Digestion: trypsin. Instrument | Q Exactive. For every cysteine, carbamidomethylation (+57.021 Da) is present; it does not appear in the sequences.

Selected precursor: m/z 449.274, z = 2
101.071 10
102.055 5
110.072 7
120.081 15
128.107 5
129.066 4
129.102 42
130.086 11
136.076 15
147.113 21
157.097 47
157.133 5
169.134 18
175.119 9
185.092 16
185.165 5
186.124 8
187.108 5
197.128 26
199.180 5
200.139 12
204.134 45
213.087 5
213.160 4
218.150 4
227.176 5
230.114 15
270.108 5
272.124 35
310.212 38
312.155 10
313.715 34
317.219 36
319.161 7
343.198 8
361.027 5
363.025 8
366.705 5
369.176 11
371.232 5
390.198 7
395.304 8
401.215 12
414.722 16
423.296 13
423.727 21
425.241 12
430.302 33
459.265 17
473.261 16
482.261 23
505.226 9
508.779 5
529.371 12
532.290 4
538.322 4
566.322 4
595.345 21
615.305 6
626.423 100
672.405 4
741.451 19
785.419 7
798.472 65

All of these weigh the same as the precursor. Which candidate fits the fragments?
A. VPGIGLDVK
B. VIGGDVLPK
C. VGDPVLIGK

C (VGDPVLIGK). How many b and y ions match? 3 for A, 4 for B and 13 for C.

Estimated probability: 0.99
Fragment ions: a2 = 129.10, y1-NH3 = 130.09, y1 = 147.11, b2 = 157.10, int PV-CO = 169.13, int DP-CO = 185.09, int VL-CO = 185.17, y2-H2O = 186.12, y2-NH3 = 187.11, int PV = 197.13, int LI-CO = 199.18, y2 = 204.13, int DP = 213.09, int VL = 213.16, int LI = 227.18, int GDP = 270.11, b3 = 272.12, int PVL = 310.21, int DPV = 312.16, y6++ = 313.72, y3 = 317.22, b4 = 369.18, y7++ = 371.23, int PVLI = 423.30, int DPVL = 425.24, y4 = 430.30, y5 = 529.37, y6 = 626.42, y7 = 741.45, y8 = 798.47